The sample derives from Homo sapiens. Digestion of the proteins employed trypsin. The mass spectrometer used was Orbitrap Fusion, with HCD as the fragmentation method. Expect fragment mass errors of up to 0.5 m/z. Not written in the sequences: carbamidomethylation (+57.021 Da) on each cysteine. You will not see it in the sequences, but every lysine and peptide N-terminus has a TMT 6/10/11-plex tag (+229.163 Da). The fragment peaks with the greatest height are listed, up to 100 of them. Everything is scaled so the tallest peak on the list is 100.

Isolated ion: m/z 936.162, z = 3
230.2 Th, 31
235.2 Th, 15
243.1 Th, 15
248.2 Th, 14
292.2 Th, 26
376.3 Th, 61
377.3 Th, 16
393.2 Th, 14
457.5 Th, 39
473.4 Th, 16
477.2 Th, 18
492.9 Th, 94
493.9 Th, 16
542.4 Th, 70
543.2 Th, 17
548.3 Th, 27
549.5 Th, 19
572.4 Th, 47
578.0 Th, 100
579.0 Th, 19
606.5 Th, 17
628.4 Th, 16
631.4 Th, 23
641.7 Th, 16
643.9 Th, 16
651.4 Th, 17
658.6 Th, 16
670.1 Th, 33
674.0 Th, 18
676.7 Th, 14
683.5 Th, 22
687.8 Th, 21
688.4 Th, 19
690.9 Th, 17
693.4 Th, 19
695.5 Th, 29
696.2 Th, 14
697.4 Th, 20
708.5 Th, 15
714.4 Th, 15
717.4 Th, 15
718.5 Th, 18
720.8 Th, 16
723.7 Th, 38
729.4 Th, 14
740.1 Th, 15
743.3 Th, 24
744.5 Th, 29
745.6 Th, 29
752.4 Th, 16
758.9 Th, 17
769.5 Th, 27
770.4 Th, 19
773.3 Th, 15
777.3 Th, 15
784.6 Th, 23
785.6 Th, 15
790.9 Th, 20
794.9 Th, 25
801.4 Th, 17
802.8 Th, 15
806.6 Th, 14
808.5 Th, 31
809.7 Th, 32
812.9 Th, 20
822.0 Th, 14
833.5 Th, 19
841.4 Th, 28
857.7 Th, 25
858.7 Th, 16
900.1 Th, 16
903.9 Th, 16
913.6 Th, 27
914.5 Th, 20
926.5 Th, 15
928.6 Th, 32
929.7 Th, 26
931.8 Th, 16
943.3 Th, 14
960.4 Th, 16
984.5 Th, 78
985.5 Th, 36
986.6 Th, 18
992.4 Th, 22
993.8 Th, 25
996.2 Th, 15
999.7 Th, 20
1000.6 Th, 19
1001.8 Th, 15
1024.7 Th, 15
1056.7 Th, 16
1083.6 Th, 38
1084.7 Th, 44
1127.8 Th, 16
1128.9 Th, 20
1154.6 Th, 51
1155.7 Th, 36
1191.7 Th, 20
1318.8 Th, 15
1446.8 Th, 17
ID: S(+27.99)INPDEAVAYGAAVQAAILM(+15.99)GDK (strong)
PTMs: formylation on S1 and oxidation on M20; Explained intensity: 36%; Bond coverage: 12 of 22; Observed mass: 2805.464 Da
Annotation: 376.3 -> y1 | 548.3 -> y3 | 695.5 -> y4 | 808.5 -> y5 | 1191.7 -> y9 | 572.4 -> b3 | 457.5 -> b6++ | 984.5 -> b7 | 492.9 -> b7++ | 1083.6 -> b8 | 542.4 -> b8++ | 1154.6 -> b9 | 578.0 -> b9++ | 723.7 -> b12++ | 758.9 -> b13++ | 1056.7 -> b19++ | 651.4 -> b4-H2O | 377.3 -> y1 13C | 985.5 -> b7 13C | 1155.7 -> b9 13C